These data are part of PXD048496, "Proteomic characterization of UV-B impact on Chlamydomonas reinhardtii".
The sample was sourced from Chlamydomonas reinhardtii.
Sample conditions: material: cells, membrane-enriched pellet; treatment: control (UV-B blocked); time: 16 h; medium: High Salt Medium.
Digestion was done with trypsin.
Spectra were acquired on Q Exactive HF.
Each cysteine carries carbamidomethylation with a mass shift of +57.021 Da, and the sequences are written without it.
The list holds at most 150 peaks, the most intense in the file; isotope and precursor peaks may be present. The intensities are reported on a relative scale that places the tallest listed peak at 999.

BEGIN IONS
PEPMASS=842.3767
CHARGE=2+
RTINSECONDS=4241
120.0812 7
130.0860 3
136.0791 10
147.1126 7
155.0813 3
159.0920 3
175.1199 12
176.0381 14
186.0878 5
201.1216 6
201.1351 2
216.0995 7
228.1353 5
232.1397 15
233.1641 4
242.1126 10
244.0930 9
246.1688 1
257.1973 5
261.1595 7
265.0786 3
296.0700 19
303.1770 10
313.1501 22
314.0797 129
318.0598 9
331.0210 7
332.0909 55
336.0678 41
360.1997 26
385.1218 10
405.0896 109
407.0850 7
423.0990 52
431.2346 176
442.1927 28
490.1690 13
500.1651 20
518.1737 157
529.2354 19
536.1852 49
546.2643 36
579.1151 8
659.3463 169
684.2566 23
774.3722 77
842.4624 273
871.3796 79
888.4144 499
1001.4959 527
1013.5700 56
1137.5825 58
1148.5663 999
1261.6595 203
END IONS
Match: (+27.99)-M(+15.99)CSLFINDLDAGAGR (strong)
PTMs: formylation on the N-terminus and oxidation on M1
Molecular formula: C69H110N20O25S2
Intensity explained: 81%
Bonds covered: 14 of 14
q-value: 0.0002
Neutral mass: 1682.739 Da
Order not fixed by the main ion series: none
Ion assignments:
120.0812  imm F
175.1199  y1
176.0381  b1
186.0878  internal GAG
201.1216  internal SL
228.1353  internal IN
232.1397  y2
233.1641  internal LF-CO
244.0930  internal DAG
261.1595  internal LF
303.1770  y3
318.0598  b2-H2O
336.0678  b2
360.1997  y4
405.0896  b3-H2O
423.0990  b3
431.2346  y5
518.1737  b4-H2O
529.2354  y6-NH3
536.1852  b4
546.2643  y6
659.3463  y7
774.3722  y8
871.3796  y9-NH3
888.4144  y9
1001.4959  y10
1148.5663  y11
1261.6595  y12